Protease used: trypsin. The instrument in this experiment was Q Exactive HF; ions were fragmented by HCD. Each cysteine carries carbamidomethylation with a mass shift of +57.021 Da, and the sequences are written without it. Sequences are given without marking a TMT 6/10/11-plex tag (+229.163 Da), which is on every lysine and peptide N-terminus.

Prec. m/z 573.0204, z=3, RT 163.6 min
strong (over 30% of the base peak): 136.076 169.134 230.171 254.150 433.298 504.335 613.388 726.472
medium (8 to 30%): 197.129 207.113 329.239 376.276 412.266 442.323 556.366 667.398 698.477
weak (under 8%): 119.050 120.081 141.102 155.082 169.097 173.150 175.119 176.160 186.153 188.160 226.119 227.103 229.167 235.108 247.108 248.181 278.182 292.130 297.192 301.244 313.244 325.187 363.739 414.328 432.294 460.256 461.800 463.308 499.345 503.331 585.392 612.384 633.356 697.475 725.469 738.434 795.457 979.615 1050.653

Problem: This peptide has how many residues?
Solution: Residues: 14.

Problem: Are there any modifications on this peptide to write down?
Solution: Negative.

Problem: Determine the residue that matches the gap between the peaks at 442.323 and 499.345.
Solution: The spacing of 57.022 matches glycine (G), whose residue mass is 57.021.

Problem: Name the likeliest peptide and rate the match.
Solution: VIGGGLPVGAYAGK [near certain, 99%]

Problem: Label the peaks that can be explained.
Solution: 433.298 -> y2+ | 726.472 -> b6+ | 136.076 -> imm(Y) | 613.388 -> b5+ | 169.134 -> PV-CO internal | 254.150 -> PVG internal | 504.335 -> y3+ | 230.171 -> cleaved tag | 698.477 -> a6+ | 329.239 -> b1+ | 197.129 -> PV internal | 376.276 -> y1+ | 207.113 -> AY-CO internal | 667.398 -> y4+ | 442.323 -> b2+ | 556.366 -> b4+ | 301.244 -> a1+ | 325.187 -> GGLP internal | 795.457 -> y6+ | 235.108 -> AY internal | 585.392 -> a5+ | 499.345 -> b3+ | 292.130 -> GAY internal | 979.615 -> b9+ | 1050.653 -> b10+ | 414.328 -> a2+ | 738.434 -> y5+

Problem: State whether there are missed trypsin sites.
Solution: Zero.